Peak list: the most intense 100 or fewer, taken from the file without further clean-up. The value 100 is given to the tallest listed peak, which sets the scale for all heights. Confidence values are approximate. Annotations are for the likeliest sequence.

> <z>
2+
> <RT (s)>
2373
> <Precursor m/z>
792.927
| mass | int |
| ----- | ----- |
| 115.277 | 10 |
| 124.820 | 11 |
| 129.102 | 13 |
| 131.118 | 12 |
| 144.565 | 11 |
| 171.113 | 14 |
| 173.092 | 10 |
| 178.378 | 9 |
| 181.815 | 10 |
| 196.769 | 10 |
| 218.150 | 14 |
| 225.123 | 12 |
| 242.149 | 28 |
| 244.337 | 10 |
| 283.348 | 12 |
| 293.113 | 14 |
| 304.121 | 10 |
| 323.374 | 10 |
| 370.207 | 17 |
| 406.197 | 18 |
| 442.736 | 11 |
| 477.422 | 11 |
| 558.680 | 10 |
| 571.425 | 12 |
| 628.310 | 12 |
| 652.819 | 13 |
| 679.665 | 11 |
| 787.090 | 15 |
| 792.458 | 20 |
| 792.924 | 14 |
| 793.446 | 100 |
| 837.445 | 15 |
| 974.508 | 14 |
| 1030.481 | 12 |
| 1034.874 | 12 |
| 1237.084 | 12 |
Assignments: 218.150: y2 +AK, 837.445: y7, 974.508: y8 +H, 242.149: b2 +LQ, 370.207: b3 +Q, 129.102: y1-18, 225.123: b2-17, 792.924: prec^2+
Proposed sequence: LQQIQHYTNQLAK
P(correct): 90%
Other possibilities: none found
Modified residues: none; Backbone bonds with an ion: 5 of 12; Protein: Syntaxin-12 (LOC127372022, A0A8P4KF72); Organism: Dicentrarchus labrax

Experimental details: Species sampled: Dicentrarchus labrax. Conditions of this sample: material: liver; time: 85 days of feeding. Proteolysis: trypsin. Acquisition was done on Q Exactive.